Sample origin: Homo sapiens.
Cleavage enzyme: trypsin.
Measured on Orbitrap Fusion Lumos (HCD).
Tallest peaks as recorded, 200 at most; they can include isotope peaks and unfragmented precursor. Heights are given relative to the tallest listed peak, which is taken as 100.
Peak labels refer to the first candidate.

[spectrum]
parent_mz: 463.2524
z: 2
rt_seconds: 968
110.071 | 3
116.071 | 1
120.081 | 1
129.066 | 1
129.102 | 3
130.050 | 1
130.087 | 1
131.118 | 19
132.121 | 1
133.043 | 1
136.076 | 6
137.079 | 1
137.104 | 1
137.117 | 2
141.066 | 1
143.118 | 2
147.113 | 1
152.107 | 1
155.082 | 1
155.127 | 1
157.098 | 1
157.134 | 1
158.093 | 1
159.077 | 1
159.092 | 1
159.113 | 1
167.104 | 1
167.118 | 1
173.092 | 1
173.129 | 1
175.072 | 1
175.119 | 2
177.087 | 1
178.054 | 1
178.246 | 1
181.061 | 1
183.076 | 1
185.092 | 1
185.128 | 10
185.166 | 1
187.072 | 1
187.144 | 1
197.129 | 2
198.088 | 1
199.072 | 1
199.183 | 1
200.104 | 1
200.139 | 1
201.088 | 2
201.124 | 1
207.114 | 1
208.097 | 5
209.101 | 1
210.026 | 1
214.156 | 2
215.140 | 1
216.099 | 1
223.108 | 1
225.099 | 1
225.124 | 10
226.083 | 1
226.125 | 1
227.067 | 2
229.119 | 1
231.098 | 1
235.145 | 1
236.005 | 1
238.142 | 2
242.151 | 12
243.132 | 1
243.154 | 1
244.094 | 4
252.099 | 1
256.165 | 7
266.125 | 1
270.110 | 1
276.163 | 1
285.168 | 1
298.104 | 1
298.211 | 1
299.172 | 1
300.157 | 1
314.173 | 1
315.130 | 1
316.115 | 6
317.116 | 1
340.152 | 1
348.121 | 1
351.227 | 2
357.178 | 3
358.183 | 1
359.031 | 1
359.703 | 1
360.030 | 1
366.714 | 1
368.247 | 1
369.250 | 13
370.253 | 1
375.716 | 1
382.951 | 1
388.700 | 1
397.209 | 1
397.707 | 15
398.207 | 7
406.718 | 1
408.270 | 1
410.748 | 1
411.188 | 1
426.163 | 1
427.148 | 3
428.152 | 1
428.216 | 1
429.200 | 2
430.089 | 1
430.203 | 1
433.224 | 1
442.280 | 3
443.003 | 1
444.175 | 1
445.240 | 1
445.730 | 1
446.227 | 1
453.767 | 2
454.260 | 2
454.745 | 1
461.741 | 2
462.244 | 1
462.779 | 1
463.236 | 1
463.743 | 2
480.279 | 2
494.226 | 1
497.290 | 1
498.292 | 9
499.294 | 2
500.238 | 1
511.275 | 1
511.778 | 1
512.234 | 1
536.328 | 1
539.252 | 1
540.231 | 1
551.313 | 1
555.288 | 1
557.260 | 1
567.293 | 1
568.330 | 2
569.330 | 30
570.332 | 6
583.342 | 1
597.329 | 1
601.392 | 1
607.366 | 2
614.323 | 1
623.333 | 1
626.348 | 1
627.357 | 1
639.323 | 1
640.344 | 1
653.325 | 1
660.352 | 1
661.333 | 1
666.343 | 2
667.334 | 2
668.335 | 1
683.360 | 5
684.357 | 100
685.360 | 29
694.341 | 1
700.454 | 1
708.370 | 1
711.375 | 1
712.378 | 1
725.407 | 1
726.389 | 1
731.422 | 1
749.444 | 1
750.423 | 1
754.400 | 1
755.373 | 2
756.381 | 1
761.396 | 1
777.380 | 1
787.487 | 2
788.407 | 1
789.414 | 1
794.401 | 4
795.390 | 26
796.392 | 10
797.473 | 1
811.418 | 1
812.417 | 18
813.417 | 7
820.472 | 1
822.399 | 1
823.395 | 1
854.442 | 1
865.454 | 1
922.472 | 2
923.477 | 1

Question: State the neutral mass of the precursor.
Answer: 924.490 Da [(m/z − 1.00728) × 2].

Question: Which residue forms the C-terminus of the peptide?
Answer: R = arginine.

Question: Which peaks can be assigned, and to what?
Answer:
* 159.077 = DA-CO internal
* 167.118 = y1-H2O+
* 173.092 = AE-CO internal
* 183.076 = AE-H2O internal
* 185.128 = y1+
* 187.072 = DA internal
* 201.088 = AE internal
* 214.156 = a2+
* 215.140 = EI-CO internal
* 216.099 = QD-CO internal
* 225.124 = b2-NH3+
* 226.125 = b2-NH3+ 13C
* 242.151 = b2+
* 243.132 = EI internal
* 243.154 = b2+ 13C
* 244.094 = QD internal
* 256.165 = y2+
* 276.163 = y5-H2O++
* 285.168 = y5++
* 298.104 = DAE-H2O internal
* 314.173 = AEI internal
* 315.130 = QDA internal
* 316.115 = DAE internal
* 317.116 = DAE internal 13C
* 340.152 = b3-NH3+
* 357.178 = b3+
* 358.183 = b3+ 13C
* 369.250 = y3+
* 370.253 = y3+ 13C
* 397.707 = y7-H2O++
* 398.207 = y7-H2O++ 13C
* 411.188 = b4-NH3+
* 428.216 = b4+
* 429.200 = DAEI internal
* 430.203 = DAEI internal 13C
* 444.175 = QDAE internal
* 454.745 = prec-NH3++
* 480.279 = y4-H2O+
* 498.292 = y4+
* 499.294 = y4+ 13C
* 539.252 = b5-H2O+
* 540.231 = b5-NH3+
* 557.260 = b5+
* 569.330 = y5+
* 570.332 = y5+ 13C
* 666.343 = y6-H2O+
* 667.334 = y6-NH3+
* 668.335 = y6-NH3+ 13C
* 684.357 = y6+
* 685.360 = y6+ 13C
* 794.401 = y7-H2O+
* 795.390 = y7-NH3+
* 796.392 = y7-NH3+ 13C
* 812.417 = y7+
* 813.417 = y7+ 13C

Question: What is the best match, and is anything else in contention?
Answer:
#1 LQDAEIAR(+10.01) (prob. 0.99)

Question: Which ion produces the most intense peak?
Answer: The peak at m/z 684.357 belongs to y6+, i.e. the last 6 residues (DAEIAR), charge 1+.

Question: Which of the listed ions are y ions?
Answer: y1, y2, y3, y4, y5, y6 and y7.

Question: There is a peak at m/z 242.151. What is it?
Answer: The peak at m/z 242.151 belongs to b2+, i.e. the first 2 residues (LQ), charge 1+.

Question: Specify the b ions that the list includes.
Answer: b2, b3, b4 and b5.